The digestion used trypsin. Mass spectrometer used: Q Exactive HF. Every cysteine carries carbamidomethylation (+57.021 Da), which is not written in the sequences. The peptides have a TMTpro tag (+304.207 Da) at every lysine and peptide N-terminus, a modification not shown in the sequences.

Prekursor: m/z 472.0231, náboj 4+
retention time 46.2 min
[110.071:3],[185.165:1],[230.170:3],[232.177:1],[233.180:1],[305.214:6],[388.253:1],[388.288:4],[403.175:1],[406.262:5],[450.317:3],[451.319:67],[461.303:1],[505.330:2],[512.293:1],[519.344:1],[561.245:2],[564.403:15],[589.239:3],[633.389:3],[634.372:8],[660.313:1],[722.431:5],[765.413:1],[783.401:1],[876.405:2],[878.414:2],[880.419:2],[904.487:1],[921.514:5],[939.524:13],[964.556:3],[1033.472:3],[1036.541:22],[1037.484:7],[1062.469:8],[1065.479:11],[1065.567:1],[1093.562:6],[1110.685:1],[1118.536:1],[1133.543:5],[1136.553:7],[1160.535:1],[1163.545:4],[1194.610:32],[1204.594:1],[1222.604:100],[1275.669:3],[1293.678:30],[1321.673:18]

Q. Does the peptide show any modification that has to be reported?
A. No, none.

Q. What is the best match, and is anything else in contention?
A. TVEMRDGEVIK
Match confidence: high, 99%
Close rivals: none

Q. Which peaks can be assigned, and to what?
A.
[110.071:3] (unknown),[185.165:1] (unknown),[230.170:3] (unknown),[232.177:1] (unknown),[233.180:1] (unknown),[305.214:6] (intact tag),[388.253:1] (unknown),[388.288:4] (unknown),[403.175:1] (int MRD),[406.262:5] (b1),[450.317:3] (unknown),[451.319:67] (y1),[461.303:1] (unknown),[505.330:2] (b2),[512.293:1] (unknown),[519.344:1] (unknown),[561.245:2] (unknown),[564.403:15] (y2),[589.239:3] (unknown),[633.389:3] (unknown),[634.372:8] (b3),[660.313:1] (unknown),[722.431:5] (unknown),[765.413:1] (b4),[783.401:1] (unknown),[876.405:2] (unknown),[878.414:2] (unknown),[880.419:2] (unknown),[904.487:1] (b5-NH3),[921.514:5] (b5),[939.524:13] (unknown),[964.556:3] (y6),[1033.472:3] (unknown),[1036.541:22] (b6),[1037.484:7] (unknown),[1062.469:8] (unknown),[1065.479:11] (unknown),[1065.567:1] (a7),[1093.562:6] (b7),[1110.685:1] (unknown),[1118.536:1] (unknown),[1133.543:5] (unknown),[1136.553:7] (unknown),[1160.535:1] (unknown),[1163.545:4] (unknown),[1194.610:32] (a8),[1204.594:1] (b8-H2O),[1222.604:100] (b8),[1275.669:3] (unknown),[1293.678:30] (a9),[1321.673:18] (b9)